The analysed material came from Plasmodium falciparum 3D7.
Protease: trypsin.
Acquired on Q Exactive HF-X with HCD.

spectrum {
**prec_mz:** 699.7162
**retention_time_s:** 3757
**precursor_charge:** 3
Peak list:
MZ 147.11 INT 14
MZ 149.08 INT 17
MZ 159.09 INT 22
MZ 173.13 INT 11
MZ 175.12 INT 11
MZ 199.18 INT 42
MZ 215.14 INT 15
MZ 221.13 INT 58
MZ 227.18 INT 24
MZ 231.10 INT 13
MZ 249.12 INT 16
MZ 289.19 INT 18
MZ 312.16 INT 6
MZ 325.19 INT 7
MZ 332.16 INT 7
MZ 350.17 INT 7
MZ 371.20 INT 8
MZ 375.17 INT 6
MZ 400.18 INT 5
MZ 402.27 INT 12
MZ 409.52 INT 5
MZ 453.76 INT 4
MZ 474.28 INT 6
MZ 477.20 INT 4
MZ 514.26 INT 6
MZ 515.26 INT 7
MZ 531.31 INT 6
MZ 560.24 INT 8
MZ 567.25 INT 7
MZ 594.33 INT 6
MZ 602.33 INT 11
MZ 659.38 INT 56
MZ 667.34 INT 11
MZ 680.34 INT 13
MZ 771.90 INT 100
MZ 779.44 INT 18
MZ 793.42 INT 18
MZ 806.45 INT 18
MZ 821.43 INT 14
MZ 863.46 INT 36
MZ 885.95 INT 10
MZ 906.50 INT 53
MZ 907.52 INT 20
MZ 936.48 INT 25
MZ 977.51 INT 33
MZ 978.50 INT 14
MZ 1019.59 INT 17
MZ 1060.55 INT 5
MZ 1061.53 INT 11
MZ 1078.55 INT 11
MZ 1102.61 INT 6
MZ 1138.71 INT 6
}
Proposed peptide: LLITHEAQLTNGFGAEIAAK
P(correct): 0.99
Chemical formula: C94H153N25O29
Monoisotopic mass: 2096.1266 Da
Mass error: +0.1 ppm
Bond coverage: 11 of 19
From protein: 3-methyl-2-oxobutanoate dehydrogenase (2-methylpropanoyl-transferring) (PF3D7_0504600, Q8I0X1)
Position in protein: 315-334
Measured neutral mass: 2096.127 Da
Order not shown by the fragments: I3-Q8, G14-A15
Fragment annotation:
147.11  y(1) +K
289.19  y(3) +AA
402.27  y(4) +I
531.31  y(5) +E
659.38  y(7) +GA
806.45  y(8) +F
863.46  y(9) +G
977.51  y(10) +N
1078.55  y(11) +T
227.18  b(2) +LL
906.50  b(8)
453.76  b(8)++
1019.59  b(9) +L
1060.55  y(11)-H2O
1061.53  y(11)-NH3
1102.61  b(10)-H2O
199.18  a(2)
215.14  int. IT
371.20  int. GAEI